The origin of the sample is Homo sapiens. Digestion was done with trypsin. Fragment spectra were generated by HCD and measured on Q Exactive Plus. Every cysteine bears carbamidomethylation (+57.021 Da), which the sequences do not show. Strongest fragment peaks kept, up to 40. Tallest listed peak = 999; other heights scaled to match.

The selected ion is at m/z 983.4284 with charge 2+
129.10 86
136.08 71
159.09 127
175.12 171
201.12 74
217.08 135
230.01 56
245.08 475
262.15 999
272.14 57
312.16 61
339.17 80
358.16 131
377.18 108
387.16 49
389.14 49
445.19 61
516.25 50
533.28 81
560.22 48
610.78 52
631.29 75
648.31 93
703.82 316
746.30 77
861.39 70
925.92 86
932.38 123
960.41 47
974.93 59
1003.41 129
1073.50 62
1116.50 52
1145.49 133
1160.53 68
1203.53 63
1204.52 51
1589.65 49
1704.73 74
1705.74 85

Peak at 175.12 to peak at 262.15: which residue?
The two peaks differ by 87.03; this matches serine (S), residue mass 87.03.

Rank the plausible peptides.
DELSDWSLAGEDDRDSR, 0.99

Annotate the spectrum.
| m/z | ion |
|---|---|
| 159.09 | W immonium |
| 175.12 | y(1) |
| 201.12 | int(LS) |
| 217.08 | a(2) |
| 245.08 | b(2) |
| 262.15 | y(2) |
| 272.14 | int(DR) |
| 358.16 | b(3) |
| 377.18 | y(3) |
| 389.14 | int(SDW) |
| 445.19 | b(4) |
| 516.25 | y(4)-NH3 |
| 533.28 | y(4) |
| 560.22 | b(5) |
| 610.78 | y(11)++ |
| 631.29 | y(5)-NH3 |
| 648.31 | y(5) |
| 703.82 | y(12)++ |
| 746.30 | b(6) |
| 861.39 | y(15)++ |
| 925.92 | y(16)++ |
| 932.38 | y(8)-NH3 |
| 974.93 | prec-NH3++ |
| 1003.41 | y(9)-NH3 |
| 1116.50 | y(10)-NH3 |
| 1203.53 | b(11) |
| 1589.65 | b(14) |
| 1704.73 | b(15) |
| 1705.74 | b(15) isotope |

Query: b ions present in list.
b2, b3, b4, b5, b6, b11, b14 and b15.